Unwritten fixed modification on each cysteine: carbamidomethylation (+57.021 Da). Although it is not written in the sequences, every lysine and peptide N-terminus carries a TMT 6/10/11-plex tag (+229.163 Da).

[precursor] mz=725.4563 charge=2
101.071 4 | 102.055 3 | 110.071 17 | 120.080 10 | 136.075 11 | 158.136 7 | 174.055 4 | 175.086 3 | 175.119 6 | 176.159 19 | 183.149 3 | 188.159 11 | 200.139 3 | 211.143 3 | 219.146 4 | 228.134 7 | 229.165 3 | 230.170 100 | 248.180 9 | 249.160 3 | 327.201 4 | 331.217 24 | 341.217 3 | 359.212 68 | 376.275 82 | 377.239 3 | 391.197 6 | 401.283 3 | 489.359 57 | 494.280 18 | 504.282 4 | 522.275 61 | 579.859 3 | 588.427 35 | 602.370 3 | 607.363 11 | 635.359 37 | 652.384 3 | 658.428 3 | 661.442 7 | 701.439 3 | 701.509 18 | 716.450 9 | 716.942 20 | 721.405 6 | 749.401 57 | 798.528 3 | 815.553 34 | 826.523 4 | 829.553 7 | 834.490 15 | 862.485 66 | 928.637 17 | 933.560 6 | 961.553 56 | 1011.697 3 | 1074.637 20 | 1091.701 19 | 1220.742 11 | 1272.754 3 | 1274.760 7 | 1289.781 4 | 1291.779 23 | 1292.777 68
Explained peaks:
- 230.170: tag ion
- 376.275: y1
- 359.212: b1
- 862.485: b5
- 522.275: b2
- 489.359: y2
- 749.401: b4
- 961.553: b6
- 635.359: b3
- 588.427: y3
- 815.553: y5
- 331.217: a1
- 1074.637: b7
- 716.942: p-NH3++
- 1091.701: y7
- 494.280: a2
- 701.509: y4
- 928.637: y6
- 834.490: a5
- 607.363: a3
- 136.075: immonium Y
- 716.450: p-H2O++
- 228.134: IN internal
- 933.560: a6
- 391.197: YIN internal
- 721.405: a4
- 327.201: NLV internal
- 504.282: YINL internal
- 102.055: immonium E
- 798.528: y5-NH3
- 341.217: INL internal
- 200.139: IN-CO internal
Peptide call: EYINLVIK, confident
Chemical formula: C63[13C]8H118N12[15N]2O17
Precursor error: -1.9 ppm
Intensity explained: 77%
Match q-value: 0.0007
Protein match: HECT-type E3 ubiquitin transferase (NEMVEDRAFT_v1g161803, A7RR93)
Measured neutral mass: 1448.898 Da
Stretches of unproven order: none

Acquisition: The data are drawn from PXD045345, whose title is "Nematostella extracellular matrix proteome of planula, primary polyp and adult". Sample: Nematostella vectensis. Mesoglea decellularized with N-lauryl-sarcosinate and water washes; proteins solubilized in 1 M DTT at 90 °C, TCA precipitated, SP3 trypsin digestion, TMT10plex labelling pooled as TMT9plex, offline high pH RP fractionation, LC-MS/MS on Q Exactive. Proteolysis was carried out with trypsin. Instrument = Q Exactive.